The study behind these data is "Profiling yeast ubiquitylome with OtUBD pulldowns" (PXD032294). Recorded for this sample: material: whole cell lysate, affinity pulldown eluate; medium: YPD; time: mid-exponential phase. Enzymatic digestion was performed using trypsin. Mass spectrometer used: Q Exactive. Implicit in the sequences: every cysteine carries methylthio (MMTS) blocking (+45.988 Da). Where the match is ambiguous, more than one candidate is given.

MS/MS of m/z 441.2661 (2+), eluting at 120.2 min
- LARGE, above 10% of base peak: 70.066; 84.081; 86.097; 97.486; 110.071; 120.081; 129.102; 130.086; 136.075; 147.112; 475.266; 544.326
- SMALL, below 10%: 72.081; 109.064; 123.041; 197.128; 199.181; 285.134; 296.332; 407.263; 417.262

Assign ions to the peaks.
Imm-K-NH3	84.081
Imm-L/I	86.097
Imm-H	110.071
Imm-F	120.081
y1-H2O	129.102
y1-NH3	130.086
y1	147.112
a2	197.128
int HF	285.134
y3	407.263
b4	475.266
y4	544.326

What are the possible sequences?
[-17.0265]-QLIHFIK
How sure: 0.95

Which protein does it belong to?
Protein phosphatase 2C homolog 4 (PTC4, P38089), residues 320 to 326.

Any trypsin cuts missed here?
There are none.

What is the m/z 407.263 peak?
Ion: y3. m/z: 407.263. Corresponds to the last 3 residues (FIK), charge 1+.

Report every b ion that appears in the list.
b4.